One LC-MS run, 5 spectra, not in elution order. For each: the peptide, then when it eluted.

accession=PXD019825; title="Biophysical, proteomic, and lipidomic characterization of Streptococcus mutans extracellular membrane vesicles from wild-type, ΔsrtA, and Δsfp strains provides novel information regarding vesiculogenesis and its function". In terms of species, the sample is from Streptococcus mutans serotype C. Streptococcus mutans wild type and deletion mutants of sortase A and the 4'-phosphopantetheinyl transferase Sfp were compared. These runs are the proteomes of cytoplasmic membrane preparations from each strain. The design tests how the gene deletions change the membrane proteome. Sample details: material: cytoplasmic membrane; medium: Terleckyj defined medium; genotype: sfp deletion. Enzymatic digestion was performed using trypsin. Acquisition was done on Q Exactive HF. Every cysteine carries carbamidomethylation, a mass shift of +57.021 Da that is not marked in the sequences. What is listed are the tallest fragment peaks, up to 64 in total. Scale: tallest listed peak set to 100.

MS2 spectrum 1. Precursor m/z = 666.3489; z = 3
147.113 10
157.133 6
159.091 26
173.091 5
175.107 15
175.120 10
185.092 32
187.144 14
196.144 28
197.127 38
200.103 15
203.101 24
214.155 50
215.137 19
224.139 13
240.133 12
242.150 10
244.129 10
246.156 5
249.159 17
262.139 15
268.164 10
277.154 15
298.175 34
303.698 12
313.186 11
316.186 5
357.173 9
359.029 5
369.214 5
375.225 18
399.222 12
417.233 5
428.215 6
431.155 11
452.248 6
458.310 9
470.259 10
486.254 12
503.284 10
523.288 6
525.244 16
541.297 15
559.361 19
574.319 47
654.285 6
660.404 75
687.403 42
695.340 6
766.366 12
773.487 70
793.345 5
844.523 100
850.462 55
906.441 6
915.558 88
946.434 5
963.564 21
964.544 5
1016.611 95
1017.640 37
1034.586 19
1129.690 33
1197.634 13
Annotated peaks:
147.113,y1
262.139,y2
375.225,y3
503.284,y4
574.319,y5
687.403,y6
850.462,y7
963.564,y8
1034.586,y9
1197.634,y10
242.150,b2
244.129,y2-18
486.254,y4-17
224.139,b2-18
525.244,b4-18
654.285,b5-18
946.434,b7-17
214.155,a2
313.186,internal-LAQ
428.215,internal-AQLD
431.155,internal-WDE
159.091,Imm-W
Possible identities: {"QIWDEKYAIYLAQLDK": "very strong"}
Probable co-eluting peptide: TTLTAAITTVLAR, 2+, precursor 666.40. Ions: y1 175.120, b2 203.101, y2 246.156, b3 316.186, b4 417.233, y4 458.310, y6 660.404, y7 773.487, y8 844.523, y9 915.558, y10 1016.611, y11 1129.690
Recorded at 96.1 min

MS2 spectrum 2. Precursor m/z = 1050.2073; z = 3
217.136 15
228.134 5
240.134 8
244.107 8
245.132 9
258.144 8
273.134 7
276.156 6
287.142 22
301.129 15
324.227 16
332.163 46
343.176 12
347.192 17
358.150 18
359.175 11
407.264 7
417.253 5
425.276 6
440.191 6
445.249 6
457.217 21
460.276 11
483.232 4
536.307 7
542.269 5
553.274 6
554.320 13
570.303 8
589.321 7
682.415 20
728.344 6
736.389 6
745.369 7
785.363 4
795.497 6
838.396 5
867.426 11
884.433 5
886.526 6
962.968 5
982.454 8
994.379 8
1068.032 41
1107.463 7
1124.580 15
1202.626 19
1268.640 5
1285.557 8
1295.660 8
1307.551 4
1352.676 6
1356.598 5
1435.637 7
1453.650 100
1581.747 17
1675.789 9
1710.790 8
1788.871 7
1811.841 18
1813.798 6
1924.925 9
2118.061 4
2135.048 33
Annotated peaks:
276.156,y2
347.192,y3
460.276,y4
589.321,y5
736.389,y6
867.426,y7
982.454,y8
1285.557,y11
1356.598,y12
1453.650,y13
1581.747,y14
1710.790,y15
1811.841,y16
1924.925,y17
962.968,y17^2
2135.048,y19
1068.032,y19^2
1124.580,y20^2
1202.626,y22^2
1295.660,y23^2
1352.676,y24^2
332.163,b3
445.249,b4
745.369,b6
258.144,y2-18
1435.637,y13-18
2118.061,y19-17
542.269,b5-17
728.344,b6-17
785.363,b7-17
884.433,b8-17
417.253,a4
217.136,internal-LM-28
228.134,internal-IN
244.107,internal-WG
245.132,internal-LM
273.134,internal-NW-28
301.129,internal-NW
324.227,internal-IPI
343.176,internal-WGV
358.150,internal-NWG
359.175,internal-MIN
425.276,internal-PILT
457.217,internal-NWGV
554.320,internal-PILTE
682.415,internal-PILTEK
Possible identities: {"SLMINWGVIPILTEKPASTDDMFEIAEK": "very strong"}
Recorded at 133.6 min

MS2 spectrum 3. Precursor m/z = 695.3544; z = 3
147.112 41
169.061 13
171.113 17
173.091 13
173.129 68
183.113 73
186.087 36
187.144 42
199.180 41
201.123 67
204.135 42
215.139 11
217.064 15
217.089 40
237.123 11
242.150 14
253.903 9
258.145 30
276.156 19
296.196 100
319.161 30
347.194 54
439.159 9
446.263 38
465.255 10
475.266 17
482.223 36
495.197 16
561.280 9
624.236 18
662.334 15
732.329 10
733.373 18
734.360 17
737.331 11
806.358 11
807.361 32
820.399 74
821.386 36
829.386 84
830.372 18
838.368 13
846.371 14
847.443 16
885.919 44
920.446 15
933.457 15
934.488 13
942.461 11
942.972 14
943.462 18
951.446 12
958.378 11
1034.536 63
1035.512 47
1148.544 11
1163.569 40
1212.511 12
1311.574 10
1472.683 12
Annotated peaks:
147.112,y1
276.156,y2
347.194,y3
446.263,y4
561.280,y5
662.334,y6
733.373,y7
820.399,y8
1034.536,y10
1163.569,y11
1472.683,y14
829.386,y16^2
885.919,y17^2
942.461,y18^2
201.123,b2
258.145,y2-18
933.457,y18-18^2
183.113,b2-18
296.196,b3-18
173.129,a2
171.113,internal-IG
173.091,internal-AT
186.087,internal-GQ
187.144,internal-TL-28
215.139,internal-TL
439.159,internal-DGHE
Possible identities: {"VTLIGQDGHETISATDVAEK": "very strong"}
Recorded at 54.5 min

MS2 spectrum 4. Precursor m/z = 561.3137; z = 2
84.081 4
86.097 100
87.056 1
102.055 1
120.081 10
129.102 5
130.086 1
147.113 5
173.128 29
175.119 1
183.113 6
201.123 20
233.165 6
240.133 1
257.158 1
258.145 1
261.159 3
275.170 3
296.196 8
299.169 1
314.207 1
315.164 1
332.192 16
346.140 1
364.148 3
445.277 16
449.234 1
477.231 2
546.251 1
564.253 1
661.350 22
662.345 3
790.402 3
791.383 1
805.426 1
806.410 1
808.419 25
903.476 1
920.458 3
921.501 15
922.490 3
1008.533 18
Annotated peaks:
147.113,y1
275.170,y2
332.192,y3
445.277,y4
661.350,y6
808.419,y7
921.501,y8
1008.533,y9
201.123,b2
314.207,b3
129.102,y1-18
130.086,y1-17
257.158,y2-18
258.145,y2-17
315.164,y3-17
790.402,y7-18
183.113,b2-18
296.196,b3-18
173.128,a2
233.165,internal-LF-28
261.159,internal-LF
299.169,internal-IGQ
346.140,internal-FTD-18
364.148,internal-FTD
477.231,internal-LFTD
84.081,Imm-K-17
86.097,Imm-L/I
120.081,Imm-F
Possible identities: {"ISLFTDIGQK": "very strong"}
Recorded at 70.0 min

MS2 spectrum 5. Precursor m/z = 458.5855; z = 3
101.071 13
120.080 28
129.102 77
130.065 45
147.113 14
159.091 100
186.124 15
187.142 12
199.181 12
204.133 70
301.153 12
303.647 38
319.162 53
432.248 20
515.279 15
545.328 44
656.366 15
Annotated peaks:
147.113,y1
204.133,y2
319.162,y3
432.248,y4
545.328,y5
515.279,b5
129.102,y1-18
186.124,y2-18
301.153,y3-18
656.366,y6-17
101.071,Imm-Q
159.091,Imm-W
Possible identities: {"KDLTGWQIIDGK": "very strong"}
Recorded at 59.3 min